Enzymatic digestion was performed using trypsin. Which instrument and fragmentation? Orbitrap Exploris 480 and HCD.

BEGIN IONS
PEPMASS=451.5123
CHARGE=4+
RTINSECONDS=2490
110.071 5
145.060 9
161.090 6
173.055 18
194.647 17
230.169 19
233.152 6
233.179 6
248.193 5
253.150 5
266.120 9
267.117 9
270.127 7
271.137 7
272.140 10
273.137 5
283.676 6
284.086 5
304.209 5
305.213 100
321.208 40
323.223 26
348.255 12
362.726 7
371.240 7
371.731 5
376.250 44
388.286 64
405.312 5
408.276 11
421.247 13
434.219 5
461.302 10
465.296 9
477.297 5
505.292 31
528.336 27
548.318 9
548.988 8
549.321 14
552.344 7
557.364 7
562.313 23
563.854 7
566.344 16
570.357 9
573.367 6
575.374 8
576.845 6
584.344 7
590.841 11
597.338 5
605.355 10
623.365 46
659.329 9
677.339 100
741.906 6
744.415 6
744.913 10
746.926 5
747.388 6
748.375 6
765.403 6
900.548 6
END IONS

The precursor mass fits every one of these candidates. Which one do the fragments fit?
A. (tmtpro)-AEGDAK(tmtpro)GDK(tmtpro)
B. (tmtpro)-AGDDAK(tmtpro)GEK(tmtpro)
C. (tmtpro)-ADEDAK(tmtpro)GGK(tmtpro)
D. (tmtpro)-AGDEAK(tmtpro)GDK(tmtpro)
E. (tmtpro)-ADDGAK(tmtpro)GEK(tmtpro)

Best fit: A

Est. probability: 90%
Identified fragments:
ion	m/z
y2++	283.676
tag ion	305.213
a1	348.255
b1	376.250
a2	477.297
b2	505.292
y4++	528.336
y2-NH3	549.321
b3	562.313
y5++	563.854
y2	566.344
b6++	590.841
y3-H2O	605.355
y3	623.365
b4-H2O	659.329
b4	677.339
b5	748.375